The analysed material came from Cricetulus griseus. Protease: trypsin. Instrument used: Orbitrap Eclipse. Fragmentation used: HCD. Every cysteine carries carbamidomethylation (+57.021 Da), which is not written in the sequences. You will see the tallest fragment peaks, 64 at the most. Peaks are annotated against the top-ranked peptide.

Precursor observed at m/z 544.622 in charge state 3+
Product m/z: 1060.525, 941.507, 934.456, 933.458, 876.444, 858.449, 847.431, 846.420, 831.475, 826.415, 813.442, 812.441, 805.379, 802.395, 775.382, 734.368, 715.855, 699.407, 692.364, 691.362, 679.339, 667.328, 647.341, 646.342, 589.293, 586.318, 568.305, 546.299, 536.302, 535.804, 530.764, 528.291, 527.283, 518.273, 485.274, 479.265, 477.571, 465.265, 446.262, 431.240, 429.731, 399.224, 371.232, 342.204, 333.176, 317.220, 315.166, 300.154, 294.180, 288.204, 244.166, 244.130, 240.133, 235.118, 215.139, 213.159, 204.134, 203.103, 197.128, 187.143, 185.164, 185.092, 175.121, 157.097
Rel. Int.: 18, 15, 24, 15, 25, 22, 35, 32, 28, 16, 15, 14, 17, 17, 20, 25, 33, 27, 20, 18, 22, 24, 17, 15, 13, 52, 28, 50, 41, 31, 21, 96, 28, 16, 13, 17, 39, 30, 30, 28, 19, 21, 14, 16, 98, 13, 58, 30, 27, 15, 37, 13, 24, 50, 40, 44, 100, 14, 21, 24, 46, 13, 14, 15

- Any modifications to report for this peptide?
  Modifications to report: none.

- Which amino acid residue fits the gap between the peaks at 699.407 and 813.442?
  The interval measures 114.035 and matches asparagine (N), residue mass 114.043.

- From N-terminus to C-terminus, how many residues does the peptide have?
  13 amino acid residues.

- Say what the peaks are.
  294.180 = y(2); 431.240 = y(3); 528.291 = y(4); 691.362 = y(5); 933.458 = y(7); 485.274 = b(4); 586.318 = b(5); 699.407 = b(6); 813.442 = b(7); 941.507 = b(8); 802.395 = y(6)-NH3; 679.339 = y(11)-H2O^2; 240.133 = b(2)-NH3; 568.305 = b(5)-H2O; 734.368 = b(12)-H2O^2

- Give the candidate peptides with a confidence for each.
  KQVETLNQYPHFK
Confidence: 0.99

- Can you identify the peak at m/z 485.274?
  Ion b(4) is the peak at m/z 485.274: the first 4 residues (KQVE), charge 1+.

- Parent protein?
  Epoxide hydrolase (LOC100758590, A0A8C2QP60), residues 105 to 117 (not unique: other genes encoding it, 2).